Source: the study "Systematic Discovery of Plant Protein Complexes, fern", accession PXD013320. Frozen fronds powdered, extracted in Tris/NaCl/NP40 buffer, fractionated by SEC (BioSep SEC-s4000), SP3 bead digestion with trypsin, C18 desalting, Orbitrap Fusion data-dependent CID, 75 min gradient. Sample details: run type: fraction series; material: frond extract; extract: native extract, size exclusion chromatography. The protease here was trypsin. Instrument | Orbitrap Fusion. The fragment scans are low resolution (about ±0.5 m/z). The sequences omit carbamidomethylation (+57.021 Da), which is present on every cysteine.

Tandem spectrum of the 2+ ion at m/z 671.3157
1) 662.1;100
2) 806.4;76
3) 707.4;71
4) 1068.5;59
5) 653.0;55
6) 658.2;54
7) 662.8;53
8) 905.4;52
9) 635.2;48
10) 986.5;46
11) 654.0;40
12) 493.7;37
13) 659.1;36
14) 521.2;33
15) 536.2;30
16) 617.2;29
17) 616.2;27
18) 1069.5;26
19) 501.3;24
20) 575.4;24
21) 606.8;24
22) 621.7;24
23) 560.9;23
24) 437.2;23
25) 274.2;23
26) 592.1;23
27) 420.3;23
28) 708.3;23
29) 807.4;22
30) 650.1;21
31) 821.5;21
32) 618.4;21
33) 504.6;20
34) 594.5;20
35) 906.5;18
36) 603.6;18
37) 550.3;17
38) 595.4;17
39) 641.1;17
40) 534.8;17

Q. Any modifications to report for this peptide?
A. Nope.

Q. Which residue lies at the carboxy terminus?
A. Arginine (R).

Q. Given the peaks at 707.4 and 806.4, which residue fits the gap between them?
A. For a gap of 99.0, the match is valine (V), with residue mass 99.1.

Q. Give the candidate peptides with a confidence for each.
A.
#1 SWYVVDATNMR, 0.99

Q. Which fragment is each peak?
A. prec-H2O(2+) 662.1, y7 806.4, y6 707.4, y9 1068.5, y8 905.4, b5 635.2, y4 521.2, b4 536.2, b5-H2O 617.2, y9+i 1069.5, b3 437.2, b2 274.2, y5 592.1, y3 420.3, y6+i 708.3, y7+i 807.4, b7 821.5, y8+i 906.5, y9(2+) 534.8

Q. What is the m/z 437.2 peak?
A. The m/z 437.2 peak is b3, meaning the first 3 residues (SWY), charge 1+.

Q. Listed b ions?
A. b2, b3, b4, b5 and b7.

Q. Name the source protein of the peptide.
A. Large ribosomal subunit protein uL13c (KP509_14G072800, A0A8T2T961), residues 99 to 109.

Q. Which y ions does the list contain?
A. y3, y4, y5, y6, y7, y8 and y9.